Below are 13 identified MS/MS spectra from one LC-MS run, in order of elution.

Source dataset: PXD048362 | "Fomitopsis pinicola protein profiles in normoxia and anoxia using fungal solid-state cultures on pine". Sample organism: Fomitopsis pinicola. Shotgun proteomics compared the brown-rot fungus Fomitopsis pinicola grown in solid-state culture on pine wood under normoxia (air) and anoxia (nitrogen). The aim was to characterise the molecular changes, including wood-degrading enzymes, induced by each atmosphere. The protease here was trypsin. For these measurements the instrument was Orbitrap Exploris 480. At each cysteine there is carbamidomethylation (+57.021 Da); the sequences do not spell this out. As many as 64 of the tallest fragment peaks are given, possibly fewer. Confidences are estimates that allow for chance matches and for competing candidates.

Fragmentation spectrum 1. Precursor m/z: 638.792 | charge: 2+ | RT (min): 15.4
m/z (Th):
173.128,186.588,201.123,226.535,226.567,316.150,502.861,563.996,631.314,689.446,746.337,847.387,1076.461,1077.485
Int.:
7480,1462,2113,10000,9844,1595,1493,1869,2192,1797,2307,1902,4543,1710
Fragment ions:
a2+ 173.13
b2+ 201.12
b3+ 316.15
y6+ 631.31
y7+ 746.34
y8+ 847.39
y10+ 1076.46
Peptide call: SLDNTDDAAAQR
How sure: probable, 90%
Mods: none | Chemical formula: C49H81N17O23 | Precursor neutral mass: 1275.569 Da | Stretches of unproven order: S1-L2, D7-R12

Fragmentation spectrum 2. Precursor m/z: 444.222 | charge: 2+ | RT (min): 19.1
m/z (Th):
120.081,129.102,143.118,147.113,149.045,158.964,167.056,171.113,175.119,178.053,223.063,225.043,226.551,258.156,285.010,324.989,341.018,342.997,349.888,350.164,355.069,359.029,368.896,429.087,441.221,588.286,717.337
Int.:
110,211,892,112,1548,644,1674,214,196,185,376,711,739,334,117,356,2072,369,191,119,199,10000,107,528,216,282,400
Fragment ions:
F immonium 120.08
a2+ 143.12
b2+ 171.11
y1+ 175.12
y5-H2O++ 350.16
y3+ 441.22
y4+ 588.29
y5+ 717.34
Peptide call: GLEFHER
How sure: probable, 90%
Mods: none | Chemical formula: C39H58N12O12 | Precursor neutral mass: 886.429 Da | Stretches of unproven order: G1-L2, H5-E6

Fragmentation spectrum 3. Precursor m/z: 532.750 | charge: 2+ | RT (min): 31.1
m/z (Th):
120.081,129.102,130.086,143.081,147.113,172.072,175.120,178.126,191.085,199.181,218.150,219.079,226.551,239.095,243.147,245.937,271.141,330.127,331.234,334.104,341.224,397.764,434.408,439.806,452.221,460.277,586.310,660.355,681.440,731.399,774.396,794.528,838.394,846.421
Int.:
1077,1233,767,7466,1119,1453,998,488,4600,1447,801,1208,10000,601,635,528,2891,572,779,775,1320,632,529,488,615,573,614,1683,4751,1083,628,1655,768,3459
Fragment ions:
y1-H2O+ 129.10
y1-NH3+ 130.09
y1+ 147.11
a2+ 191.09
y2+ 218.15
b2+ 219.08
internal AEE 330.13
y3+ 331.23
b3+ 334.10
y4+ 460.28
y6+ 660.36
y7+ 731.40
y8+ 846.42
Peptide call: SMDAAEELAK
How sure: secure, 99%
Mods: none | Chemical formula: C43H73N11O18S | Precursor neutral mass: 1063.485 Da | Stretches of unproven order: S1-M2, A5-E6

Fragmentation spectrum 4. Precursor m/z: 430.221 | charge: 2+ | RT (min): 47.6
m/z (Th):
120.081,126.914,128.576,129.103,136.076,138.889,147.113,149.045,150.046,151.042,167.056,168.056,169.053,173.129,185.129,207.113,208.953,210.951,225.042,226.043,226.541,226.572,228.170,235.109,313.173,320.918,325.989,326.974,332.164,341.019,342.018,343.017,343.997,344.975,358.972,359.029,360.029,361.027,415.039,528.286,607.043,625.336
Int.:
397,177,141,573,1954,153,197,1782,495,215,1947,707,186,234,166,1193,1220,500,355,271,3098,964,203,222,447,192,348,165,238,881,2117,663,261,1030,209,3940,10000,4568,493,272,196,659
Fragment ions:
F immonium 120.08
y1-H2O+ 129.10
Y immonium 136.08
y1+ 147.11
a2+ 207.11
b2+ 235.11
y5++ 313.17
b3+ 332.16
y4+ 528.29
y5+ 625.34
Peptide call: YAPSFFK
How sure: probable, 85%
Mods: none | Chemical formula: C44H58N8O10 | Precursor neutral mass: 858.427 Da | Stretches of unproven order: Y1-A2, S4-F6

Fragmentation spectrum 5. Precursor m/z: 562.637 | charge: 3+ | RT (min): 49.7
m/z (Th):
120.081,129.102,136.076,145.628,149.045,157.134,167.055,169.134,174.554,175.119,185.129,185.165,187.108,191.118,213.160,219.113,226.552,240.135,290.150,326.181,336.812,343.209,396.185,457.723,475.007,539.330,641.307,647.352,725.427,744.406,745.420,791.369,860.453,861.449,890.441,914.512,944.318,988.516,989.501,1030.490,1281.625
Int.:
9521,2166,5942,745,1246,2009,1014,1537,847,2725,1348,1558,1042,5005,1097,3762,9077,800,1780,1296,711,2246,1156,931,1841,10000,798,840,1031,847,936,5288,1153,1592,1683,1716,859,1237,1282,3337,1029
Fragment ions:
Y immonium 136.08
y1+ 175.12
y3-NH3+ 326.18
y3+ 343.21
b7++ 396.19
y5+ 539.33
y7+ 725.43
b7+ 791.37
b8+ 890.44
b10-H2O+ 1030.49
Peptide call: YRVDAADVASVPVPAR
How sure: probable, 90%
Mods: none | Chemical formula: C74H120N22O23 | Precursor neutral mass: 1684.889 Da | Stretches of unproven order: Y1-D7, S10-V11, P12-V13, P14-A15

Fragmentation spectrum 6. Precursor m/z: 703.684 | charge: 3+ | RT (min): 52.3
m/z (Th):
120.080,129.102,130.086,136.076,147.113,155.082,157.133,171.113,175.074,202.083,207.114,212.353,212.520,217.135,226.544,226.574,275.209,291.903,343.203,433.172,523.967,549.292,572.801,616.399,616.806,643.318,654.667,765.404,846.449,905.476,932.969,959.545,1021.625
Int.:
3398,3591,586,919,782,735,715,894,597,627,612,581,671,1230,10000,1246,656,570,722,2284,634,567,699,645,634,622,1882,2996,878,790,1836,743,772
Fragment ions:
F immonium 120.08
y1-H2O+ 129.10
y1-NH3+ 130.09
Y immonium 136.08
y1+ 147.11
a2+ 217.14
y2+ 275.21
internal PGYD 433.17
y5+ 616.40
y17+++ 654.67
y13++ 765.40
y7+ 846.45
y16++ 932.97
y8+ 959.55
Peptide call: FPGYDPESKELDDEVLKK
How sure: probable, 90%
Mods: none | Chemical formula: C95H145N21O33 | Precursor neutral mass: 2108.030 Da | Stretches of unproven order: G3-D5, P6-E10, E14-L16

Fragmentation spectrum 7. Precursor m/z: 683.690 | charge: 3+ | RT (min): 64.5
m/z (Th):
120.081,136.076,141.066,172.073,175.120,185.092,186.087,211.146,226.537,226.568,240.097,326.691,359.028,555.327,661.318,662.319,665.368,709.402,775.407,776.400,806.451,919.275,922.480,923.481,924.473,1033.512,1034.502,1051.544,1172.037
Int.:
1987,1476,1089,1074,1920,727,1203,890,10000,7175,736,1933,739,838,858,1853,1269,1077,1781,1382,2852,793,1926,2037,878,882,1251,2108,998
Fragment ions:
F immonium 120.08
Y immonium 136.08
y1+ 175.12
b2+ 186.09
y6++ 326.69
y5+ 555.33
b12-NH3++ 662.32
y7+ 709.40
y8+ 806.45
y17-H2O++ 923.48
Peptide call: ANSAYIHEFPLPGPPPVSR
How sure: probable, 90%
Mods: none | Chemical formula: C95H141N25O26 | Precursor neutral mass: 2048.048 Da | Stretches of unproven order: A1-N2, S3-L11, P15-S18

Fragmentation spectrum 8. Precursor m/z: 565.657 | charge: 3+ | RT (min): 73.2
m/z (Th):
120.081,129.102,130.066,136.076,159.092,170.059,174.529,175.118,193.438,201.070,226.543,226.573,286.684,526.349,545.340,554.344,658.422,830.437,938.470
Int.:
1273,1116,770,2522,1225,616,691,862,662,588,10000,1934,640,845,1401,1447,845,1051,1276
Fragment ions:
y1+ 175.12
a5+ 526.35
y5+ 545.34
b5+ 554.34
y6+ 658.42
b9+ 938.47
Peptide call: RQGLVPGDDVLSVLAR
How sure: probable, 90%
Mods: none | Chemical formula: C73H127N23O23 | Precursor neutral mass: 1693.949 Da | Stretches of unproven order: R1-V5, P6-D9, S12-A15

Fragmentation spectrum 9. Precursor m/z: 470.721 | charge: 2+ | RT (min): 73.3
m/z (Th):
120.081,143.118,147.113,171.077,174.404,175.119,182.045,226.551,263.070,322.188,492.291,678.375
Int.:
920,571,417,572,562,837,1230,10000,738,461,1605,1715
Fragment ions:
F immonium 120.08
y1+ 175.12
b2+ 263.07
y2+ 322.19
y4+ 492.29
y5+ 678.38
Peptide call: DM[Oxidation]WGIFR
How sure: secure, 99%
Mods: oxidation on M2 | Chemical formula: C43H61N11O11S | Precursor neutral mass: 939.427 Da | Stretches of unproven order: D1-M2, G4-I5

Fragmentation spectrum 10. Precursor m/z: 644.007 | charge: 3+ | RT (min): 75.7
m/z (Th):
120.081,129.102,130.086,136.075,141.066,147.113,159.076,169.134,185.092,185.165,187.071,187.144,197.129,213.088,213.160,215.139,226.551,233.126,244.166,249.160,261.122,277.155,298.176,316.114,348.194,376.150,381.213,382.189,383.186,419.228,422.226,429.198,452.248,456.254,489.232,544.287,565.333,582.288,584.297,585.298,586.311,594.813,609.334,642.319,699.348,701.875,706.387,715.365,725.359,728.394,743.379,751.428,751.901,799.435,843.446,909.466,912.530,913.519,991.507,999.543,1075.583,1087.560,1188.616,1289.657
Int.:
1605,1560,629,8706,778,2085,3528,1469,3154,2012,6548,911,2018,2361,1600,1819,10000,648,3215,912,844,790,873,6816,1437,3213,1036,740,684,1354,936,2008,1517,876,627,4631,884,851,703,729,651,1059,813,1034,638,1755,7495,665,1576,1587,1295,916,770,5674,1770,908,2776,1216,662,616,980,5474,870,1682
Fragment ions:
F immonium 120.08
Y immonium 136.08
a2+ 159.08
internal IV-CO 185.17
b2+ 187.07
internal IT-CO 187.14
internal IT-H2O 197.13
internal IV 213.16
internal IT 215.14
internal YL-CO 249.16
internal YL 277.16
b3+ 316.11
internal PFH 382.19
y7++ 422.23
b4+ 429.20
y9++ 544.29
y10++ 594.81
y5+ 609.33
y12++ 701.88
y6+ 706.39
y14-NH3++ 799.44
b8+ 843.45
b10+ 1087.56
y10+ 1188.62
y11+ 1289.66
Peptide call: DAEIVITTPFHPGYLTR
How sure: secure, 99%
Mods: none | Chemical formula: C89H136N22O26 | Precursor neutral mass: 1928.999 Da | Stretches of unproven order: D1-A2, P9-F10, G13-R17
Looks chimeric with: DPYLAYIAYAK (2+), giving y1+ 147.11, b2+ 213.09, b3+ 376.15, y3+ 381.21, y4+ 452.25, b4+ 489.23, y5+ 565.33, y6+ 728.39, y9+ 1075.58

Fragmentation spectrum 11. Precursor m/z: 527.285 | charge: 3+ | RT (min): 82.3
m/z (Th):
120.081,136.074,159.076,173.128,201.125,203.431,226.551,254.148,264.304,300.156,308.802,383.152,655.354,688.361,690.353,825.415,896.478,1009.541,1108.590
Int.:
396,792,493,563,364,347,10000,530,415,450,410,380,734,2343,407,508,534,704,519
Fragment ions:
b2+ 159.08
b3-H2O+ 254.15
internal AEV 300.16
y5+ 688.36
y6+ 825.42
y8+ 1009.54
y9+ 1108.59
Peptide call: ASLAEVLAHPWMVR
How sure: probable, 90%
Mods: none | Chemical formula: C72H114N20O18S | Precursor neutral mass: 1578.833 Da | Stretches of unproven order: A1-S2, L3-E5, L7-A8, P10-R14

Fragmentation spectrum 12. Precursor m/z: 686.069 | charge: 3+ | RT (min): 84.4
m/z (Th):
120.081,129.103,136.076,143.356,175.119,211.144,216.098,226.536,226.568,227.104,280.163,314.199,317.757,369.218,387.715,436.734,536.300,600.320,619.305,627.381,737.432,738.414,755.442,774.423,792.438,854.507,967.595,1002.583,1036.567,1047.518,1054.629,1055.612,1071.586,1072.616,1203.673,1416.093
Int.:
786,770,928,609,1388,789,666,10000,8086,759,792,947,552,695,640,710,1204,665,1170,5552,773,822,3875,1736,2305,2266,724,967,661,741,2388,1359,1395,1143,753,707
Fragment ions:
y1+ 175.12
internal PI 211.14
internal PE 227.10
y5++ 314.20
y6-H2O++ 369.22
b8-H2O++ 387.72
b9-NH3++ 436.73
b11-H2O++ 536.30
y5+ 627.38
y6-H2O+ 737.43
y6-NH3+ 738.41
y6+ 755.44
b8-H2O+ 774.42
b8+ 792.44
y7+ 854.51
y8+ 967.60
b10+ 1002.58
y9+ 1054.63
Peptide call: GLIHLNGSPISLVQPEILR
How sure: probable, 90%
Mods: none | Chemical formula: C93H158N26O26 | Precursor neutral mass: 2055.185 Da | Stretches of unproven order: G1-S8, P9-I10, P15-L18

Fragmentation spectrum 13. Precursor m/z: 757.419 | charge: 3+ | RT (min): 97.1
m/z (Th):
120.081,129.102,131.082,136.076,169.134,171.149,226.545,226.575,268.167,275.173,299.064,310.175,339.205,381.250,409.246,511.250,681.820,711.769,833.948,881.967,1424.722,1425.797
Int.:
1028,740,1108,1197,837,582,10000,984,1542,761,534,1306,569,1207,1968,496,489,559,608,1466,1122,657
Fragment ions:
F immonium 120.08
y1-H2O+ 129.10
Y immonium 136.08
internal PVA 268.17
y2+ 275.17
b3+ 310.18
a4+ 381.25
b4+ 409.25
y16++ 881.97
y12+ 1424.72
Peptide call: [Gln->pyro-Glu]-QVVVVPVAAPFKDYASEIVQK
How sure: probable, 90%
Mods: cyclisation to pyroglutamate on the N-terminus | Chemical formula: C107H168N24O30 | Precursor neutral mass: 2269.235 Da | Stretches of unproven order: Q1-V3, P6-A9, P10-V19, Q20-K21